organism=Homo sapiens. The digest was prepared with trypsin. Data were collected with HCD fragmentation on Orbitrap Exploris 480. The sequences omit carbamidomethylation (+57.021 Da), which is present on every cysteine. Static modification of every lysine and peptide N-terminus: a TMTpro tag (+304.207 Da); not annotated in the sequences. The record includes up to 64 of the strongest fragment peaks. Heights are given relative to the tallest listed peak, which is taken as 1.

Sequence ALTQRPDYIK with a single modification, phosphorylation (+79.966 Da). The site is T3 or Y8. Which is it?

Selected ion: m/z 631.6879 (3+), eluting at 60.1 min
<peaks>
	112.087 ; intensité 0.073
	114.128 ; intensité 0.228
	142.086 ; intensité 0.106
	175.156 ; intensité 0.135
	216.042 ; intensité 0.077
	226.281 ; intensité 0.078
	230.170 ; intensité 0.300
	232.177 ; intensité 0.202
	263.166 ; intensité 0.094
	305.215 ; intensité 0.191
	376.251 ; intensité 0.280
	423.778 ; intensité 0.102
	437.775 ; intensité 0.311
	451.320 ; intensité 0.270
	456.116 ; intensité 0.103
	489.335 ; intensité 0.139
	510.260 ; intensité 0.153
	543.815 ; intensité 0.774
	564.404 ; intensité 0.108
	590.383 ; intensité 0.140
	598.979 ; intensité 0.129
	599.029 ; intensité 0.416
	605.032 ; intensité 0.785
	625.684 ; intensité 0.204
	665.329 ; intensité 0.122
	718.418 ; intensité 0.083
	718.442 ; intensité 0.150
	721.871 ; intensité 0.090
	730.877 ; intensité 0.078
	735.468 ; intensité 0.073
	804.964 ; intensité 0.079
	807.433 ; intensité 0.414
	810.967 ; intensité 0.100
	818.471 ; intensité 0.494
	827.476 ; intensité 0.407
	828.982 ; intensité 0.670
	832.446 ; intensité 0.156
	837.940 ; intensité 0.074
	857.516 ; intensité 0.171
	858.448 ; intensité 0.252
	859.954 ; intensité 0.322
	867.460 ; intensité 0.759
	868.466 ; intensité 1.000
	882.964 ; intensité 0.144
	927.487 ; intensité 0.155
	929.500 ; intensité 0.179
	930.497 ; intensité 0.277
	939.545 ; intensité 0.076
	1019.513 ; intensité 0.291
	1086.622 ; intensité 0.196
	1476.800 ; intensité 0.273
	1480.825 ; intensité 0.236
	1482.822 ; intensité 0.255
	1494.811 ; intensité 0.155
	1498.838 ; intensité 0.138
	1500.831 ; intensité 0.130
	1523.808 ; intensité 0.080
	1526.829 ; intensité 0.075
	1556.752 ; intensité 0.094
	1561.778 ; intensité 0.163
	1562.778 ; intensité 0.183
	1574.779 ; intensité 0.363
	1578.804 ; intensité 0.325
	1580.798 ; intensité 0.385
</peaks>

ALTQRPDY(+79.97)IK, with Y8 as the site. There is a fit between b5²⁺ at 437.775, b7²⁺ at 543.815 and y3 at 807.433 and Y8, and none between b5²⁺ at 437.775, b7²⁺ at 543.815 and y3 at 807.433 and T3.

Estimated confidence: 0.99
Assigned peaks:
112.087,R-NH3 immonium
216.042,Y(ph) immonium
305.215,intact tag
376.251,b1
437.775,b5²⁺
451.320,y1
456.116,int(PDY(+79.97))
489.335,b2
510.260,y5²⁺
543.815,b7²⁺
564.404,y2
590.383,b3
599.029,precursor-H3PO4³⁺
625.684,precursor-H2O³⁺
665.329,b8²⁺
718.442,b4
721.871,b9²⁺
807.433,y3
857.516,b5-NH3
1019.513,y5
1086.622,b7